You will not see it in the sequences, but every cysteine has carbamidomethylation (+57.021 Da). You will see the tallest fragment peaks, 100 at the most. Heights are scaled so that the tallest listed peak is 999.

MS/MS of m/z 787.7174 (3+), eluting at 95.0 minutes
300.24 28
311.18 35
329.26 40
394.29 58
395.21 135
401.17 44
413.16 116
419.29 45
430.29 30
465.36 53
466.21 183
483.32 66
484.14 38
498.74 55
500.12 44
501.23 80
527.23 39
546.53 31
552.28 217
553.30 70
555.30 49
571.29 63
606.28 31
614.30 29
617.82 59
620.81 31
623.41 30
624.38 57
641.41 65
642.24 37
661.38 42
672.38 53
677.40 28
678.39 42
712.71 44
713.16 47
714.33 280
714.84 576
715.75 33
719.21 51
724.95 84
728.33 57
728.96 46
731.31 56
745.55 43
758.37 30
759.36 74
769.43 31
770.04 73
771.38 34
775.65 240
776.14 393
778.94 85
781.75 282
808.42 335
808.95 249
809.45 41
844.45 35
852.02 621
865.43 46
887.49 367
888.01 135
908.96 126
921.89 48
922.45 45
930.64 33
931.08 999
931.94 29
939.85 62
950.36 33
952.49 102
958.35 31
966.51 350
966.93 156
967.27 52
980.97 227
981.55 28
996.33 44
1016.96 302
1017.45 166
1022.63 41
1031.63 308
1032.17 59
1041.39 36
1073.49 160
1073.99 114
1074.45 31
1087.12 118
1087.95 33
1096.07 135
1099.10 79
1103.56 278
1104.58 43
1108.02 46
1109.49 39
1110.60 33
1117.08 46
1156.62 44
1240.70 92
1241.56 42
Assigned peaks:
ion	m/z
y9	1103.56
y9^2+	552.28
y14^2+	808.42
y15^2+ +S	852.02
y16^2+ +A	887.49
y18^2+ +AS	966.51
y19^2+ +T	1016.96
y20^2+ +L	1073.49
y21^2+ +S	1117.08
b4	430.29
b3-18	311.18
b4-17	413.16
y4 or b5	501.23
y17^2+ or b18^2+	931.08
precursor-18^3+	781.75
y9 isotope	1104.58
Sequences that fit:
* QSLTASASPNGLMPSMMRPWAK (secure)
Modified residues: none
Mass error: -5.7 ppm
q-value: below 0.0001
Precursor neutral mass: 2360.130 Da
Order taken from the database: A5-S6, P9-M13, P14-K22

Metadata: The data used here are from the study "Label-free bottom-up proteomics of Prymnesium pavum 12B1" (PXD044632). Derived from Prymnesium parvum. Sample conditions: strain: 12B1; material: lyophilized cell pellet; extract: tryptic peptides (urea/SDS lysate). The peptides come from proteins digested with trypsin. Precursors were fragmented using CID; instrument: Orbitrap Fusion. Fragments were measured at unit resolution, so match them within 0.5 m/z.